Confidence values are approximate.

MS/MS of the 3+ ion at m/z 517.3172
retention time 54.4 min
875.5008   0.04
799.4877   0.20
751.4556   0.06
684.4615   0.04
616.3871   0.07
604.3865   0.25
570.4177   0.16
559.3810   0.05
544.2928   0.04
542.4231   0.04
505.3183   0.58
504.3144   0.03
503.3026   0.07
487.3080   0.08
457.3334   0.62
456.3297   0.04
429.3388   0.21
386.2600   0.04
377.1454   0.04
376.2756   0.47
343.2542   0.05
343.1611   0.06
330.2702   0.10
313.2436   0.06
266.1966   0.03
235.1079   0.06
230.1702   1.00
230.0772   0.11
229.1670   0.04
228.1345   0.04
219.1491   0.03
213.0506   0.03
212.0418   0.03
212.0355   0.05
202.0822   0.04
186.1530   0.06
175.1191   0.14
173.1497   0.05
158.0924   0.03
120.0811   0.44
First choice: K(tmt)VINDFVEK(tmt) (95%)
Modifications: a TMT 6/10/11-plex tag on K1 and a TMT 6/10/11-plex tag on K9
Monoisotopic mass: 1548.9281 Da
Backbone bonds with an ion: 7 of 8
Ion assignments:
120.0811: imm. F
202.0822: internal ND-CO
228.1345: internal IN
230.0772: internal ND
230.1702: cleaved tag
330.2702: a1
343.1611: internal IND
376.2756: y1
377.1454: internal NDF
429.3388: a2
457.3334: b2
487.3080: y2-H2O
505.3183: y2
542.4231: a3
570.4177: b3
604.3865: y3
684.4615: b4
751.4556: y4
799.4877: b5

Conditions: The sample originates from Mus musculus. Sample details: material: liver. Cleaved with trypsin. Mass spectrometer used: Q Exactive HF.